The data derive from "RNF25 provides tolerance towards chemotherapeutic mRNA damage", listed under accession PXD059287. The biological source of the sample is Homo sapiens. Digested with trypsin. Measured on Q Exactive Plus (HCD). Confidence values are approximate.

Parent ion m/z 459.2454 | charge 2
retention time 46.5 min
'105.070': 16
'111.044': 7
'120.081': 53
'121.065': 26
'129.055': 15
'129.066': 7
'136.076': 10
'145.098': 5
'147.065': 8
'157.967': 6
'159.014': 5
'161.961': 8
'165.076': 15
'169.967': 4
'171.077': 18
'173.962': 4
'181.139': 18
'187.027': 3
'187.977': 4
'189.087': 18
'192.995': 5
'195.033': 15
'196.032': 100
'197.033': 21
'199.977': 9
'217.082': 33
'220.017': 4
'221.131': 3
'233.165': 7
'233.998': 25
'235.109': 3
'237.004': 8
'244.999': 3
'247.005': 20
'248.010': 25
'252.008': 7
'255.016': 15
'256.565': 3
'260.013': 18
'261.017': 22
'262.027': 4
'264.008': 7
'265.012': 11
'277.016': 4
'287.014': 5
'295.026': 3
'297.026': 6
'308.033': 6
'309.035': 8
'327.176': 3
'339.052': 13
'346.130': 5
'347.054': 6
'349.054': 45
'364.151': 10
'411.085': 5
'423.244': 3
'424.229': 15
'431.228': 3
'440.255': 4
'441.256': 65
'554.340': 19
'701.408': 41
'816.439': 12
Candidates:
1. TDFIPYR[Label:13C(6)] (confidence 99%)
PTMs: a heavy SILAC label on R7 | Elemental formula: C37[13C]6H62N10O12 | Intensity explained: 33% | Cleavages seen: 5 of 6
Fragment annotation:
- imm(F), 120.08
- imm(Y), 136.08
- y1+, 181.14
- a2+, 189.09
- b2+, 217.08
- y2-NH3+, 327.18
- b3+, 364.15
- y3-H2O+, 423.24
- y3-NH3+, 424.23
- y3+, 441.26
- y4+, 554.34
- y5+, 701.41
- y6+, 816.44